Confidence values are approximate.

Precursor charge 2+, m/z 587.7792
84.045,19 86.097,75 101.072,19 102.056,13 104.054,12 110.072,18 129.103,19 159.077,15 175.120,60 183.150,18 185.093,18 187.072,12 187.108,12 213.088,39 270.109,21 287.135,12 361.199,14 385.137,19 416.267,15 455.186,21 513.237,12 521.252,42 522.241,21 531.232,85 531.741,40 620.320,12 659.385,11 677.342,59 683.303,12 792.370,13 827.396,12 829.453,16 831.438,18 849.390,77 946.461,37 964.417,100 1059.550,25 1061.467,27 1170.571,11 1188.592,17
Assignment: LPDGDGVSVC[+57.0215]R
Probability: 99%
Competing matches: none
Mods: carbamidomethylation on C10
Precursor mass error: -0.8 ppm
Matched intensity: 54%
Residues the ladder does not order: S8-C10
Peak annotations: {"86.097": "imm(L/I)", "175.120": "y1", "183.150": "a2", "185.093": "PD-28 internal", "187.108": "VS internal", "213.088": "PD internal", "270.109": "PDG internal", "385.137": "PDGD internal", "521.252": "y4", "620.320": "y5", "677.342": "y6", "792.370": "y7", "849.390": "y8", "964.417": "y9", "1061.467": "y10"}

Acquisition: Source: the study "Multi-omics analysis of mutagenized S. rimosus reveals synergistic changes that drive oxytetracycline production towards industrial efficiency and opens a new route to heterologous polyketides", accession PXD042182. The sample material stems from Streptomyces rimosus subsp. rimosus. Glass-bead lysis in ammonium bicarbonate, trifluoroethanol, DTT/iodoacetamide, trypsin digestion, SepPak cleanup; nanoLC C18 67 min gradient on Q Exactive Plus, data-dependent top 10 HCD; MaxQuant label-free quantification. Sample details: material: cells. The sample was digested using trypsin. Charge deconvolution was applied to those fragments whose charge was readable.